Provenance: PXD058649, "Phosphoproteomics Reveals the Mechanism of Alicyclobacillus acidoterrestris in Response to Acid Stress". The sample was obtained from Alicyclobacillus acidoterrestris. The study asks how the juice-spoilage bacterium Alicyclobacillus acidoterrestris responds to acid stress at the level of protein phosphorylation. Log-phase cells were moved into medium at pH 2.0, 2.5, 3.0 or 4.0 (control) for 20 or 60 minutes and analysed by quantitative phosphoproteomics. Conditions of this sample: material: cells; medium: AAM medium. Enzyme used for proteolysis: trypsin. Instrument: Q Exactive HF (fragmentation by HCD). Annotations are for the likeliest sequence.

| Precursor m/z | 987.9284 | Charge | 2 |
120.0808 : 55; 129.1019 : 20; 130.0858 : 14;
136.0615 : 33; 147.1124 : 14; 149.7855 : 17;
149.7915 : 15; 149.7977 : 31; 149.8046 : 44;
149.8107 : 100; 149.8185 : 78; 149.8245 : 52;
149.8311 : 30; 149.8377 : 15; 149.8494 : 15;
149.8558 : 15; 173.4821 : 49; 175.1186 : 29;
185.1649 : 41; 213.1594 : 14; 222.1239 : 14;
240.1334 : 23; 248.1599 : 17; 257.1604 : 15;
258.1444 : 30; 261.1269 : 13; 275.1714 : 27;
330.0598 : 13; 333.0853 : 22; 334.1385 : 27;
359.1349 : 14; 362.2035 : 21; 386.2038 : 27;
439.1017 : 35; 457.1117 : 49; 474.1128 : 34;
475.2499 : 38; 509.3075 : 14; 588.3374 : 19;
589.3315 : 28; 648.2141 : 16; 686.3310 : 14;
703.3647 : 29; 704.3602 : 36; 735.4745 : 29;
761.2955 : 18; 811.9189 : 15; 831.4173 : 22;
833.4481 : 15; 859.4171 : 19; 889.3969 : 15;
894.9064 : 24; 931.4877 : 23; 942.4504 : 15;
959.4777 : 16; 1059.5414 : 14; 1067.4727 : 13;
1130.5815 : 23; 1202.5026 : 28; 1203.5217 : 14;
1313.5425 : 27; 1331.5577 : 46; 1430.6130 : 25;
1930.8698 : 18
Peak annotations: y1+ = 147.1124, y2+ = 275.1714, y4+ = 475.2499, y5+ = 588.3374, y6+ = 703.3647, y7+ = 831.4173, y8+ = 959.4777, y9+ = 1202.5026, y10+ = 1331.5577, y11+ = 1430.6130, b2+ = 213.1594, y1-H2O+ = 129.1019, y1-NH3+ = 130.0858, y2-H2O+ = 257.1604, y2-NH3+ = 258.1444, y3-H2O+ = 386.2038, y6-NH3+ = 686.3310, y8-NH3+ = 942.4504, y10-H2O+ = 1313.5425, a2+ = 185.1649, internal DGC(cam) = 333.0853
Best hit: LVDGC(cam)VEY(ph)QQDLAEQK
Certainty: high
Next best: n/a
Theoretical neutral mass: 1973.8442 Da
Precursor error: -1.0 ppm
Explained intensity: 30%
Cleavages seen: 11 of 15
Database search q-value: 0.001